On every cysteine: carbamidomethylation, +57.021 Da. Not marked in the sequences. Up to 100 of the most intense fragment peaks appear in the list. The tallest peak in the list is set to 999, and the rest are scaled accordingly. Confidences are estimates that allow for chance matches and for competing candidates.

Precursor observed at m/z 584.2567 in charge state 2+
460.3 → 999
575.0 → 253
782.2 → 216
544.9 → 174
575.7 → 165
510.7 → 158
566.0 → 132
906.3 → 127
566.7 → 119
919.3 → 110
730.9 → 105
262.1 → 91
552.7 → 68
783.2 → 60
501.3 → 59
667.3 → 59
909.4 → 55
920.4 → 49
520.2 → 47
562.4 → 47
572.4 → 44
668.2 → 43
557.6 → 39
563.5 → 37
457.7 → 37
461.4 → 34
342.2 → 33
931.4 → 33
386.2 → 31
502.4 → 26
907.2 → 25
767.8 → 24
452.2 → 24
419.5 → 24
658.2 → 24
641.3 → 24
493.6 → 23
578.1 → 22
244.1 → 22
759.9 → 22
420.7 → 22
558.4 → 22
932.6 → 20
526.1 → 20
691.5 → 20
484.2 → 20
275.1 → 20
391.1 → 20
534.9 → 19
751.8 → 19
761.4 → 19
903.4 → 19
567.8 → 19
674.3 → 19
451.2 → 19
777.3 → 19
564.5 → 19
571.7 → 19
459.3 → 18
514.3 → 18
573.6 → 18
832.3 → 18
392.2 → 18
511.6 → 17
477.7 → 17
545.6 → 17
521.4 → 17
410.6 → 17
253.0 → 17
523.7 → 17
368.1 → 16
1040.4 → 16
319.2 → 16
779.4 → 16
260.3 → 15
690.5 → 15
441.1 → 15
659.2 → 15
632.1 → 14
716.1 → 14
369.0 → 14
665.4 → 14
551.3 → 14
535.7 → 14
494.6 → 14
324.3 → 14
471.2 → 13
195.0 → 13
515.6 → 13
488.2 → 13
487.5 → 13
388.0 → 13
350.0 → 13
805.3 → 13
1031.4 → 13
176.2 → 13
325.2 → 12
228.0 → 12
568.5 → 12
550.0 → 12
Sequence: FTHDFEESR (prob. 0.99)
PTMs: none
Chemical formula: C51H70N14O18
Precursor error: -0.3 ppm
Explained intensity: 50%
Bonds covered: 6 of 8
Source protein: Glutathione reductase (KP509_03G088400, A0A8T2V5W3)
Residues: 144-152
Order not fixed by the main ion series: S8-R9
Annotation: 244.1 -> y_2-H2O, 262.1 -> y_2, 386.2 -> b_3, 460.3 -> y_7++, 501.3 -> b_4, 502.4 -> b_4 isotope, 510.7 -> y_8++, 520.2 -> y_4, 575.0 -> prec-H2O++, 667.3 -> y_5, 782.2 -> y_6, 783.2 -> y_6 isotope, 906.3 -> b_7, 907.2 -> b_7 isotope, 919.3 -> y_7, 920.4 -> y_7 isotope

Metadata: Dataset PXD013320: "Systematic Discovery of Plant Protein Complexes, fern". Sample from Ceratopteris richardii. Conditions of this sample: run type: fraction series; material: frond extract; extract: native extract, size exclusion chromatography. Protein digestion was performed with trypsin. The experiment used Orbitrap Fusion as its mass spectrometer. Fragment tolerance: 0.5 m/z.